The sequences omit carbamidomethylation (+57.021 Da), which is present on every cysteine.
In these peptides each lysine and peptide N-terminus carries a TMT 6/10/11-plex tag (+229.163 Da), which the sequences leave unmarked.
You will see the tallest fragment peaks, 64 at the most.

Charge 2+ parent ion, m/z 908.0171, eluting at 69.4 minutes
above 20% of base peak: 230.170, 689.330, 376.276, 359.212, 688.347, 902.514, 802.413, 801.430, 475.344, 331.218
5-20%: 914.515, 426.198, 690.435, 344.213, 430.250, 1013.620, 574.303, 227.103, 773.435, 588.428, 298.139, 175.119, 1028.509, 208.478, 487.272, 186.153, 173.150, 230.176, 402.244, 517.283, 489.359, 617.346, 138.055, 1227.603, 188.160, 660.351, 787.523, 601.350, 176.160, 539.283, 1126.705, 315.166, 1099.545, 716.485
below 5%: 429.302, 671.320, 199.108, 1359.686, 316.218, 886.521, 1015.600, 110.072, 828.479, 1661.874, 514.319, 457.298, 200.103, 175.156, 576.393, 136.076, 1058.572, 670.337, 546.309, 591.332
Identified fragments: 376.276 = y1 +K, 475.344 = y2 +V, 588.428 = y3 +I, 716.485 = y4 +Q, 787.523 = y5 +A, 1013.620 = y7 +PE, 1126.705 = y8 +L, 359.212 = b1 +E, 430.250 = b2 +A, 517.283 = b3 +S, 574.303 = b4 +G, 689.330 = b5 +D, 802.413 = b6 +L, 1028.509 = b8 +PE, 1099.545 = b9 +A, 1227.603 = b10 +Q, 671.320 = b5-H2O, 331.218 = a1, 546.309 = a4, 199.108 = int PE-CO, 200.103 = int AQ, 227.103 = int PE, 298.139 = int PEA, 426.198 = int PEAQ, 539.283 = int PEAQI, 230.170 = cleaved tag
Likeliest peptide: EASGDLPEAQIVK
Reliability: very strong
Mods: only the fixed ones; Elemental formula: C74[13C]8H137N17[15N]2O26; Theoretical neutral mass: 1814.0191 Da; Explained intensity: 62%; Protein match: Nuclear pore complex protein Nup98-Nup96 (NUP98, P52948); Taxon: Homo sapiens; Measured neutral mass: 1814.020 Da

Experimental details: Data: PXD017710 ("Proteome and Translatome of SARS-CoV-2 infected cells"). organism=Homo sapiens. Experimental condition: run type: fraction series; material: cells; fraction: 3. Enzyme used for proteolysis: trypsin. Acquisition details: instrument Q Exactive HF, fragmentation HCD.